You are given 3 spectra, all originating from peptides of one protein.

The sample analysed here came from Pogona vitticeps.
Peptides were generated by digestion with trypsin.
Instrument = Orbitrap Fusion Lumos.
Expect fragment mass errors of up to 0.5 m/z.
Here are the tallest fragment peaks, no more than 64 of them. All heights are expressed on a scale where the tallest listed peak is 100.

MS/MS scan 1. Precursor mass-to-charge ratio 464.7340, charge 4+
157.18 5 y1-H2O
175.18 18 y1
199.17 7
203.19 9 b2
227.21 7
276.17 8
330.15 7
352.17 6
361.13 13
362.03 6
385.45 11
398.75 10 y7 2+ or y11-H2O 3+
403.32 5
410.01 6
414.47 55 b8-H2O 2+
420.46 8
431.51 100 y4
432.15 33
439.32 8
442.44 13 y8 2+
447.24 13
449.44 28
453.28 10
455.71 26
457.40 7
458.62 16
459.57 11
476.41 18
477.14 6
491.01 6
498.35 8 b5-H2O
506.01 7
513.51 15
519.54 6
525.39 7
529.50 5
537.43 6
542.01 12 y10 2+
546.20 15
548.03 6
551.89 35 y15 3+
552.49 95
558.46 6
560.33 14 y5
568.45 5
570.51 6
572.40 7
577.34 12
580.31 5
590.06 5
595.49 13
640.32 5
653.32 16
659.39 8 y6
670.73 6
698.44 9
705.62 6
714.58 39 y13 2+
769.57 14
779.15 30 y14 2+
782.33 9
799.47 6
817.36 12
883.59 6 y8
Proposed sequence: TTPESEEAKSHVEAGKR (very strong, 99%)

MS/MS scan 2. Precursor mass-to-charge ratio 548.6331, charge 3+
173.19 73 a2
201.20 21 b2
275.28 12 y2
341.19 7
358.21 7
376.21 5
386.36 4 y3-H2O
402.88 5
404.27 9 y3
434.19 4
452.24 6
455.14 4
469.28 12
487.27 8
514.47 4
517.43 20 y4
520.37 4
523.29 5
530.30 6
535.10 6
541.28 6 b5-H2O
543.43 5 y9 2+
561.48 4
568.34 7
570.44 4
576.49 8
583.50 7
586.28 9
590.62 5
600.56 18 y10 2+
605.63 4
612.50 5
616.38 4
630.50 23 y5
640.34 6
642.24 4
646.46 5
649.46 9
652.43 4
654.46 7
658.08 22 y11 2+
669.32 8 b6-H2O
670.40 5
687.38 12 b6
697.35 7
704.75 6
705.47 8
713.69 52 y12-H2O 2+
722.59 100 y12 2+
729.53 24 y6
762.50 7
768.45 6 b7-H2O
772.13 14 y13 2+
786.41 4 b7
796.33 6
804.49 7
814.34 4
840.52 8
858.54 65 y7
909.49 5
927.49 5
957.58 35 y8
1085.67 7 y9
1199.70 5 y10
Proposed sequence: TVEDNQVEVILEKK (very strong, 99%)

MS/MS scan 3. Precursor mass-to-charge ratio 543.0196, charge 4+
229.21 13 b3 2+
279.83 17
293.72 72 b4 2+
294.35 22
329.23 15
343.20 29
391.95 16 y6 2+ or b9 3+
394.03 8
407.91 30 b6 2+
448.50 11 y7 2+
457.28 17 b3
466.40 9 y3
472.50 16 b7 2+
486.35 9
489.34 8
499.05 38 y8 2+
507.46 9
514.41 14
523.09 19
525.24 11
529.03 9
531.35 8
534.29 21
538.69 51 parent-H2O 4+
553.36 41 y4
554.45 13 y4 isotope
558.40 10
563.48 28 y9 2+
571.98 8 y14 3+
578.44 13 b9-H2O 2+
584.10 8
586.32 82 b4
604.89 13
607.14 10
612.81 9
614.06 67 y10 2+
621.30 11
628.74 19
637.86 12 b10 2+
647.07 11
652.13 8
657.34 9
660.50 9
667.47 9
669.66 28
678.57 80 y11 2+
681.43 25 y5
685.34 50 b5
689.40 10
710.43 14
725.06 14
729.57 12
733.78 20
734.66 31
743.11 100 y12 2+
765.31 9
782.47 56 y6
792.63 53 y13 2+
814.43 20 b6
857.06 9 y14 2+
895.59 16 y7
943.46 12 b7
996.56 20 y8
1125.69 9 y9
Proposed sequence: RHYEVEETETITKSYQR (very strong, 99%)

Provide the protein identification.
Caldesmon isoform X1 (CALD1, A0A6J0V6C4).

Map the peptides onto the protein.
RHYEVEETETITKSYQR (159-175), TVEDNQVEVILEKK (204-217), TTPESEEAKSHVEAGKR (577-593).

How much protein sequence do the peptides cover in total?
48 of 869 residues; coverage 6%.